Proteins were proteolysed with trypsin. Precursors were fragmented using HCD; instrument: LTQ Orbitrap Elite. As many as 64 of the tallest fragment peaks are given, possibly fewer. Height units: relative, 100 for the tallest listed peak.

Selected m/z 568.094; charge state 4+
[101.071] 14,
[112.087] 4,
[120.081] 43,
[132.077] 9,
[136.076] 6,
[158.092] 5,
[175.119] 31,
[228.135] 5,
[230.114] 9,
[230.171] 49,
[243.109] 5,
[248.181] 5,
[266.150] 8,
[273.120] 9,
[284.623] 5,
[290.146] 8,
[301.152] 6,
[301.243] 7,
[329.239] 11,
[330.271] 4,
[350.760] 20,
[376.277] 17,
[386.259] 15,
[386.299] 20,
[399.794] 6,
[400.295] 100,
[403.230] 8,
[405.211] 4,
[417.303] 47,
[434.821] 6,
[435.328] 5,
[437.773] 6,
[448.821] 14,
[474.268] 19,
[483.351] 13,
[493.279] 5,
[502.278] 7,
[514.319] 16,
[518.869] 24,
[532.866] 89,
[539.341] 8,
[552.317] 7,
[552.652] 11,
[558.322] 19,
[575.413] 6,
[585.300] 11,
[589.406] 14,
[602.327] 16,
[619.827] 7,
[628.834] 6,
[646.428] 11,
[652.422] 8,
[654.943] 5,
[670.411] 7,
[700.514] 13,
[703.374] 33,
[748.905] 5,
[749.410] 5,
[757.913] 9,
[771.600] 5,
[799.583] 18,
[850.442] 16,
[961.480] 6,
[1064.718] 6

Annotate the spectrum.
175.12: y1
290.15: y2
403.23: y3
474.27: y4
602.33: y5
703.37: y6
850.44: y7
700.51: b2
350.76: b2++
799.58: b3
400.30: b3++
448.82: b4++
1064.72: b6
532.87: b6++
589.41: b7++
646.43: b8++
158.09: y1-NH3
273.12: y2-NH3
585.30: y5-NH3
961.48: y8-NH3
228.14: internal IN
230.11: internal TQ
243.11: internal NQ
266.15: internal PPA
301.15: internal TQA
493.28: internal PPAIN
101.07: immonium Q
112.09: immonium R-NH3
120.08: immonium F
230.17: intact tag

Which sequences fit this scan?
[TMT6plex]-LK[TMT6plex]VPPAINQFTQALDR [99%]

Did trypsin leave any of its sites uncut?
1 left uncut: after K2.